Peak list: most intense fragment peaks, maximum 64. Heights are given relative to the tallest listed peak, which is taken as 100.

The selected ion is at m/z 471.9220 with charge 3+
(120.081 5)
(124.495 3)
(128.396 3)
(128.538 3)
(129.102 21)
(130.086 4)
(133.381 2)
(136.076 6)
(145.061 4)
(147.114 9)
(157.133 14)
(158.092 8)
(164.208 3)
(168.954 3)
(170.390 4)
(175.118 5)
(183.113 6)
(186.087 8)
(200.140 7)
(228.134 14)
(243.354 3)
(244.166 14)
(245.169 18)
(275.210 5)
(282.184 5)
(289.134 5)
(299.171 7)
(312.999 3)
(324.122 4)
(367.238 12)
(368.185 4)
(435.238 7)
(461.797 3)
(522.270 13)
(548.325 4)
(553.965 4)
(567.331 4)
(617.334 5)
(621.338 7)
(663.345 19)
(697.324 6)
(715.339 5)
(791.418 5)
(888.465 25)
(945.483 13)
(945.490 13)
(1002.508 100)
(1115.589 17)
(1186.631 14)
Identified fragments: 129.102 y1-H2O | 130.086 y1-NH3 | 147.114 y1 | 158.092 internal NA-CO | 186.087 internal NA | 200.140 a2 | 228.134 b2 | 275.210 y2 | 289.134 internal C(+57.02)K | 299.171 b3 | 435.238 y3 | 548.325 y4 | 663.345 y5 | 791.418 y6 | 888.465 y7 | 945.483 y8 | 1002.508 y9 | 1115.589 y10 | 1186.631 y11
Top hit: INALGGPQDIC(+57.02)KK
Probability: 99%
Mods: carbamidomethylation on C11; Elemental formula: C60H104N18O19S; Error: -0.3 ppm; Explained intensity: 61%; Bonds covered: 11 of 12; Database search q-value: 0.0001; Species: Trichoplusia ni; Observed mass: 1412.744 Da; Order not fixed by the main ion series: I1-N2

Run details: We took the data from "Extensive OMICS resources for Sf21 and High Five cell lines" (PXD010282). Species in the dataset: Spodoptera frugiperda and Trichoplusia ni. Conditions of this sample: strain: High Five; material: cells; extract: tryptic peptides, high pH reversed-phase prefractionated; method: MaxQuant Andromeda peak list, HCD FTMS. Digestion: trypsin. Charge deconvolution was applied to those fragments whose charge was readable.